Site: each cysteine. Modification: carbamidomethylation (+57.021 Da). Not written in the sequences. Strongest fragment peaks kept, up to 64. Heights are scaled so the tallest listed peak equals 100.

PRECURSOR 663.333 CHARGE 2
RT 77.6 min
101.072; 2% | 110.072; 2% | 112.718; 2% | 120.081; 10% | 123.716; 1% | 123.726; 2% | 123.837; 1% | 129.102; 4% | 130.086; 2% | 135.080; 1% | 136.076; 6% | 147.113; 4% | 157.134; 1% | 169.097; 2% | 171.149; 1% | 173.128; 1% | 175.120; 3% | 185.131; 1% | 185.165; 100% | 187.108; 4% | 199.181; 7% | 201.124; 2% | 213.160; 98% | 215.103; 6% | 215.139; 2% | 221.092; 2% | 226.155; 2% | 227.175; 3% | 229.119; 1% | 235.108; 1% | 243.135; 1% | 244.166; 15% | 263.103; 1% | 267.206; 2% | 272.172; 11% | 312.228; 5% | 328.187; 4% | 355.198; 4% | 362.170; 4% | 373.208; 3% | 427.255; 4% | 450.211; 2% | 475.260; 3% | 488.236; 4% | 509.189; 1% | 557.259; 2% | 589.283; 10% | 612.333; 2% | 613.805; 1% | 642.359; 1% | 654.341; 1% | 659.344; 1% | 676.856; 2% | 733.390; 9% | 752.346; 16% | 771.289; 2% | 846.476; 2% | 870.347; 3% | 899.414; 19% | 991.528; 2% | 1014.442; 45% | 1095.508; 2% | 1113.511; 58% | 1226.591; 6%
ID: VLVDFYTDEPK
Conf.: almost certain, 99%
Mods: none
Calculated mass: 1324.6551 Da
Matched intensity: 84%
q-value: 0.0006
Organism: Pristionchus pacificus
Neutral mass: 1324.651 Da
Fragment assignments: 120.081 (immonium F) | 129.102 (y1-H2O) | 130.086 (y1-NH3) | 136.076 (immonium Y) | 147.113 (y1) | 185.165 (a2) | 187.108 (internal VD-CO) | 213.160 (b2) | 215.103 (internal VD) | 226.155 (y2-H2O) | 235.108 (internal DF-CO) | 244.166 (y2) | 263.103 (internal DF) | 312.228 (b3) | 328.187 (internal LVD) | 355.198 (y3-H2O) | 362.170 (internal VDF) | 373.208 (y3) | 427.255 (b4) | 450.211 (y7^2) | 488.236 (y4) | 509.189 (internal YTDE) | 557.259 (y9^2) | 589.283 (y5) | 613.805 (y10^2) | 752.346 (y6) | 899.414 (y7) | 1014.442 (y8) | 1095.508 (y9-H2O) | 1113.511 (y9) | 1226.591 (y10)

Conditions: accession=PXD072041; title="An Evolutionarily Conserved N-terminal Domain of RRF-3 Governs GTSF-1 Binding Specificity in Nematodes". Species in the dataset: Caenorhabditis briggsae and Pristionchus pacificus. Sample conditions: material: whole animals (gravid adults); genotype: wild type; treatment: IgG control (rabbit IgG); time: adult; extract: immunoprecipitation. The peptides result from digestion with trypsin. The measurements used Q Exactive Plus as the mass spectrometer and HCD for fragmentation.